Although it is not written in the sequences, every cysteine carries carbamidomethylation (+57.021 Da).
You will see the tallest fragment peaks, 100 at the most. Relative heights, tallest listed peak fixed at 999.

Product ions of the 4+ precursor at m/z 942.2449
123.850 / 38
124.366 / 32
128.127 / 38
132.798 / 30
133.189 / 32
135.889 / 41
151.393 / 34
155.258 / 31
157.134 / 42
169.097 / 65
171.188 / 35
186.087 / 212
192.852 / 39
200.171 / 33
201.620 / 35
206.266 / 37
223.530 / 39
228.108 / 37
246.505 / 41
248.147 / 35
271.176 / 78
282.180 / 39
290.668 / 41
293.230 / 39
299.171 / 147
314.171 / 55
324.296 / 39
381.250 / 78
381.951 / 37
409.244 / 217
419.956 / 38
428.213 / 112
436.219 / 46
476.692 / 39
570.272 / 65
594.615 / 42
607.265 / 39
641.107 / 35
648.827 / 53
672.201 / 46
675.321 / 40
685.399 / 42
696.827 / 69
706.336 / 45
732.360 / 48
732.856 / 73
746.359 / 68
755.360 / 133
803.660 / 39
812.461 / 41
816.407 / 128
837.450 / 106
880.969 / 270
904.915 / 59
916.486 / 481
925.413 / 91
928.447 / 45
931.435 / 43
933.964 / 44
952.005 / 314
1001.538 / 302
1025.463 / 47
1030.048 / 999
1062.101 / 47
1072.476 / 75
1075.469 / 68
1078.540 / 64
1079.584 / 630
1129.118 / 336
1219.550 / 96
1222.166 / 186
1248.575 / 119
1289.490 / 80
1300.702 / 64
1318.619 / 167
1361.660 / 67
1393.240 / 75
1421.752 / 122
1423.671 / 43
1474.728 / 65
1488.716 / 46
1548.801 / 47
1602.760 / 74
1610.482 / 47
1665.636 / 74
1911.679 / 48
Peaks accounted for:
| m/z | ion |
|---|---|
| 837.45 | y15^2 |
| 880.97 | y16^2 |
| 916.49 | y17^2 |
| 952.01 | y18^2 |
| 1001.54 | y19^2 |
| 1030.05 | y20^2 |
| 1079.58 | y21^2 |
| 1129.12 | y22^2 |
| 1222.17 | y24^2 |
| 1393.24 | y27^2 |
| 1421.75 | y28^2 |
| 186.09 | b2 |
| 299.17 | b3 |
| 428.21 | b4 |
| 755.36 | b14^2 |
| 696.83 | b13-H2O^2 |
| 746.36 | b14-H2O^2 |
| 271.18 | a3 |
| 314.17 | internal ALE |
Likeliest peptide: (carb)-AALEACHKGWGVSVVVGVAASGEEIATRPFQLVTGR
Probability: 90%
Modifications: carbamylation on the N-terminus
Chemical formula: C165H265N49O50S
Mass error: +2.2 ppm
Explained intensity: 56%
Backbone bonds with an ion: 14 of 35
Protein's organism: Homo sapiens
Order not shown by the fragments: A1-A2, A5-K8, W10-V12, S13-V14, G22-R36

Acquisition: Sample from Homo sapiens. Experimental condition: clinical group: histologically normal; time: fetal; material: testis; extract: basic reversed-phase peptide fractionation; method: basic reversed-phase fractionation, LTQ Orbitrap Elite; fraction: 02. Digestion was done with trypsin. Fragmentation used: HCD.